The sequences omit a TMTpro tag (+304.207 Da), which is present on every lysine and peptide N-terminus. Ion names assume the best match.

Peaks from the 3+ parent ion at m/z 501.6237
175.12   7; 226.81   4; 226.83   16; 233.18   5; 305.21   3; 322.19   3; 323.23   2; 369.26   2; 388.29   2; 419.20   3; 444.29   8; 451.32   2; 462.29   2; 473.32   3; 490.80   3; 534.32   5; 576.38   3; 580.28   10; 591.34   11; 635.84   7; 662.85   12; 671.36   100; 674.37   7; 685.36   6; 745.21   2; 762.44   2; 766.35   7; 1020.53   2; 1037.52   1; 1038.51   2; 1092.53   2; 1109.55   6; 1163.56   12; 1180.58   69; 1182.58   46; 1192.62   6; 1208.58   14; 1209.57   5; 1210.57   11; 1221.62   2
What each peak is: 175.12: y1, 322.19: y2, 580.28: y5, 766.35: y7, 369.26: b1²⁺, 462.29: b3²⁺, 490.80: b4²⁺, 534.32: b5²⁺, 591.34: b6²⁺, 419.20: y3-NH3, 305.21: tag ion
Top candidate: KGQ(deam)GSNFR
Confidence in the match: 90%
PTMs: deamidation on Q3
Molecular formula: C53[13C]14H109N15[15N]4O19
Calculated mass: 1501.8498 Da
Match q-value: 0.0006
Protein match: SH3b domain-containing protein (Bd0886, Q6MPG8)
Residues: 424-431
Organism: Bdellovibrio bacteriovorus
Neutral mass: 1501.849 Da
Order not fixed by the main ion series: G2-Q3

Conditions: Protein digestion was performed with trypsin. The mass spectrometer was Orbitrap Fusion Lumos.